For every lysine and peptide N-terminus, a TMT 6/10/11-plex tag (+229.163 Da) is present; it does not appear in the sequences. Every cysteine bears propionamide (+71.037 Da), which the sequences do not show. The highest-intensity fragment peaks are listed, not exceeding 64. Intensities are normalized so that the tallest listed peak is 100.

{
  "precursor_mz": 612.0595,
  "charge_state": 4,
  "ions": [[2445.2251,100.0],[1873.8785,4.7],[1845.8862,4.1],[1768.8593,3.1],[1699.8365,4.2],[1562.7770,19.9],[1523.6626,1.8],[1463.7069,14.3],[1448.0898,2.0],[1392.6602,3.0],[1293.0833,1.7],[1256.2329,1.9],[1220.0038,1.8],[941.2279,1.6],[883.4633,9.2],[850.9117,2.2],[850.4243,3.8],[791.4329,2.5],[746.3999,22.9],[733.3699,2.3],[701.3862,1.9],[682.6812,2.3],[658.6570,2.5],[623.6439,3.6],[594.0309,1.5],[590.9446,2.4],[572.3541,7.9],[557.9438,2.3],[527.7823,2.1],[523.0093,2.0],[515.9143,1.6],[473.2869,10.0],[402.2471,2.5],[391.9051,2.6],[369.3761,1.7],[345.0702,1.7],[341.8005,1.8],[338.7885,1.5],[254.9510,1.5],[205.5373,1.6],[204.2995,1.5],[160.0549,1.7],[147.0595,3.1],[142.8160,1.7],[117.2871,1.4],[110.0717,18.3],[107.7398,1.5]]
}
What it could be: {"FREEPGCCVAVHCVAGLGR": "very likely, 90%"}
Error: +0.4 ppm | Matched intensity: 78% | Backbone bonds with an ion: 8 of 18 | From protein: Protein tyrosine phosphatase type IVA 2 (Ptp4a2, O70274) | Protein positions: 89-107 | Residues the ladder does not order: F1-E4, P5-V9, G16-R19
Explained peaks: 2445.2251 [precursor], 746.3999 [y7], 1562.7770 [b11], 110.0717 [immonium H], 1463.7069 [b10], 473.2869 [y5], 883.4633 [y8], 572.3541 [y6], 1873.8785 [b13], 1699.8365 [b12], 1845.8862 [a13], 850.4243 [b12^2], 1392.6602 [b9], 791.4329 [b4], 402.2471 [y4]

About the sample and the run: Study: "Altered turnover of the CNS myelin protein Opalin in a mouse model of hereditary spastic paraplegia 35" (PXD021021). The sample is from Mus musculus. Enzyme used for proteolysis: trypsin. Spectrometer: LTQ Orbitrap Velos. Charge deconvolution was applied to those fragments whose charge was readable.